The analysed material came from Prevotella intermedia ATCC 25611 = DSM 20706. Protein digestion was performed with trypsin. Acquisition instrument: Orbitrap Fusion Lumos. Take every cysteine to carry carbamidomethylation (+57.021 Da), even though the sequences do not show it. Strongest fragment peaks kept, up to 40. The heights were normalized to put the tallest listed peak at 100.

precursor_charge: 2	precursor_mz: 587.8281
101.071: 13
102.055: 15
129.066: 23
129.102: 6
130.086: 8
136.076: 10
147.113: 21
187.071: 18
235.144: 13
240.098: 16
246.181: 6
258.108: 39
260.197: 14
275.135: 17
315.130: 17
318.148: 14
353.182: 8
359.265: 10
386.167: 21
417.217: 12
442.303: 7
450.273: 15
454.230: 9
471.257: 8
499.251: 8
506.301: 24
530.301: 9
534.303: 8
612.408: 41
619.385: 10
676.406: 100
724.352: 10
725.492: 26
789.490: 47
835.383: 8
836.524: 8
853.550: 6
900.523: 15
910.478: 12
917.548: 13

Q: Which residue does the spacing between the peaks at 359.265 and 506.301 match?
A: For a gap of 147.036, the match is methionine (M) with oxidation, with residue mass 147.035.

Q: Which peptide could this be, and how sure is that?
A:
- AGEQLGIM[+15.9949]VLK | 99%

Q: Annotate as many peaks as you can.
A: 147.113 (y1 +K), 260.197 (y2 +L), 359.265 (y3 +V), 506.301 (y4 +M[+15.9949]), 619.385 (y5 +I), 676.406 (y6 +G), 789.490 (y7 +L), 917.548 (y8 +Q), 129.066 (b2 +AG), 258.108 (b3 +E), 386.167 (b4 +Q), 499.251 (b5 +L), 129.102 (y1-H2O), 130.086 (y1-NH3), 442.303 (y4-CH4SO), 612.408 (y6-CH4SO), 725.492 (y7-CH4SO), 853.550 (y8-CH4SO), 900.523 (y8-NH3), 240.098 (b3-H2O), 101.071 (a2), 471.257 (a5), 187.071 (int GE), 315.130 (int GEQ), 318.148 (int GIM[+15.9949]), 417.217 (int GIM[+15.9949]V), 102.055 (immonium E)